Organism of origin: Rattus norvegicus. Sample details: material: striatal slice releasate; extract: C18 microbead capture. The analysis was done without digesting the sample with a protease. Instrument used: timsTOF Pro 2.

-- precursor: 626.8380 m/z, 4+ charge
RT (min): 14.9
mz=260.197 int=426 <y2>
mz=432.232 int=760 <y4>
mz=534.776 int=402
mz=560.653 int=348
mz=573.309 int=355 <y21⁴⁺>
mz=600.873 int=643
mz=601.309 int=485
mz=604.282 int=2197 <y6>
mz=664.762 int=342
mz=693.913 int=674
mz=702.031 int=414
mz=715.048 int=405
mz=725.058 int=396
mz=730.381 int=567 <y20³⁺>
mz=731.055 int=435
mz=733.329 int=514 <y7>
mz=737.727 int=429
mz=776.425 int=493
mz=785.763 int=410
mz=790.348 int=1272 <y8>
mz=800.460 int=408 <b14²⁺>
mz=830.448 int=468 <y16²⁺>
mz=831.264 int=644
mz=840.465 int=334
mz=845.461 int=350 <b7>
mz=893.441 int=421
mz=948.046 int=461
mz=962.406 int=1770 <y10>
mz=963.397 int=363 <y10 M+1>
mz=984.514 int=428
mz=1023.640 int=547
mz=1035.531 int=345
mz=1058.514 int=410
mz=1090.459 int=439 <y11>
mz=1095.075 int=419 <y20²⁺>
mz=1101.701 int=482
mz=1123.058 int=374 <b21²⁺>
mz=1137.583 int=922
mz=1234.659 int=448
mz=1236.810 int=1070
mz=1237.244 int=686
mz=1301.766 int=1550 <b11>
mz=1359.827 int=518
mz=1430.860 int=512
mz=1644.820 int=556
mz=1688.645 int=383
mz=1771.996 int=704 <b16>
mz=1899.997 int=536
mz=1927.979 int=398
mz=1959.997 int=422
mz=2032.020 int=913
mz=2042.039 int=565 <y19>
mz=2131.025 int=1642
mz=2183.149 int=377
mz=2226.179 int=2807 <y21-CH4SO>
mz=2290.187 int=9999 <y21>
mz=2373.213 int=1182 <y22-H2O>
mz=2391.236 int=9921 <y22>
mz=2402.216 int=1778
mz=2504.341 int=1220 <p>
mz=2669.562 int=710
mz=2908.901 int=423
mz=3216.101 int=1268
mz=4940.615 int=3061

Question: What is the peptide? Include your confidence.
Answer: {"LTTM(ox)LLRIKKSIQGDGEGDGDLK": "99%"}